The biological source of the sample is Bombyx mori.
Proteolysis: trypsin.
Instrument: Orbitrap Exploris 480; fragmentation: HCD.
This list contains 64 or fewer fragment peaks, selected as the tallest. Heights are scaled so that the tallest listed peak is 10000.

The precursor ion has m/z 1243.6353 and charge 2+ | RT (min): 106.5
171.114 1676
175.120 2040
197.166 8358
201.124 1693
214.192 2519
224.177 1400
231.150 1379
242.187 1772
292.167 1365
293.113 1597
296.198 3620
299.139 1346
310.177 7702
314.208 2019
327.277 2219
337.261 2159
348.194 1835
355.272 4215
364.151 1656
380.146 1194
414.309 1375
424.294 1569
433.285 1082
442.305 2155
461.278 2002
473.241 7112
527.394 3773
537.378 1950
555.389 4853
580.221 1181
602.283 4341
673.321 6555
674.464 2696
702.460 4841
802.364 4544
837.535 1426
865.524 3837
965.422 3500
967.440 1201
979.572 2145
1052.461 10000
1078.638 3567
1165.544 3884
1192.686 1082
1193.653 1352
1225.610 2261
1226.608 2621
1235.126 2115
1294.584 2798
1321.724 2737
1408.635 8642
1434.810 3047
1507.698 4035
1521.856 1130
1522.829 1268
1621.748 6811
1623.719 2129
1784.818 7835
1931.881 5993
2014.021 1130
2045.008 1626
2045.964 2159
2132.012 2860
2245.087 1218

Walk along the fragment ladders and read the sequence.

With a charge of 2+, the precursor at m/z 1243.6353 amounts to 2485.256 Da as a neutral molecule.

y series read C-terminus first; origin at water plus a proton (19.018):
y2 310.177: +291.159 = possibly K + Y
y3 473.241: +163.064 = Y
y4 602.283: +129.042 = E
y5 673.321: +71.038 = A
y6 802.364: +129.043 = E
y7 965.422: +163.058 = Y
y8 1052.461: +87.039 = S
y9 1165.544: +113.083 = L/I
y10 1294.584: +129.040 = E
y11 1408.635: +114.051 = N
y12 1507.698: +99.063 = V
y13 1621.748: +114.050 = N
y14 1784.818: +163.070 = Y
y15 1931.881: +147.063 = F
y17 2132.012: +200.131 = possibly L/I + S, or T + V
y18 2245.087: +113.075 = L/I
Subtract the last y ion from the whole peptide (MH+): 241.18 = possibly K + L/I

b series, read from the N-terminus, beginning at a proton (1.007):
b2 242.187: +241.180 = possibly K + L/I
b3 355.272: +113.085 = L/I
b4 442.305: +87.033 = S
b5 555.389: +113.084 = L/I
b6 702.460: +147.071 = F
b7 865.524: +163.064 = Y
b8 979.572: +114.048 = N
b9 1078.638: +99.066 = V
b10 1192.686: +114.048 = N
b11 1321.724: +129.038 = E
b12 1434.810: +113.086 = L/I
b13 1521.856: +87.046 = S

These steps get as far as [gap 241.180]LSLFYNVNELSYEAEY[gap 291.159], leaving the gaps open. L stands for leucine or isoleucine, which have the same mass.

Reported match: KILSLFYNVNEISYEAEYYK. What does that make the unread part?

241.180: KI, 241.179 by calculation
291.159: YK, 291.158 by calculation
Whole peptide: calculated 2485.242 Da, measured 2485.256.

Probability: 99%
Ions assigned:
- y2+, 310.177
- y3+, 473.241
- y4+, 602.283
- y5+, 673.321
- y6+, 802.364
- y7+, 965.422
- y8+, 1052.461
- y9+, 1165.544
- y10+, 1294.584
- y11+, 1408.635
- y12+, 1507.698
- y13+, 1621.748
- y14+, 1784.818
- y15+, 1931.881
- y17+, 2132.012
- y18+, 2245.087
- b2+, 242.187
- b3+, 355.272
- b4+, 442.305
- b5+, 555.389
- b6+, 702.460
- b7+, 865.524
- b8+, 979.572
- b9+, 1078.638
- b10+, 1192.686
- b11+, 1321.724
- b12+, 1434.810
- b13+, 1521.856
- b17+, 2014.021
- y2-H2O+, 292.167
- b2-H2O+, 224.177
- b3-H2O+, 337.261
- b4-H2O+, 424.294
- b5-H2O+, 537.378
- a2+, 214.192
- a3+, 327.277
- a4+, 414.309
- a5+, 527.394
- a6+, 674.464
- parent-NH3++, 1235.126
- internal-LS, 201.124
- internal-YE, 293.113
- internal-ILS-H2O, 296.198
- internal-ILS, 314.208
- internal-SLF, 348.194
- internal-YEA, 364.151
- internal-SYE, 380.146
- internal-LSLF, 461.278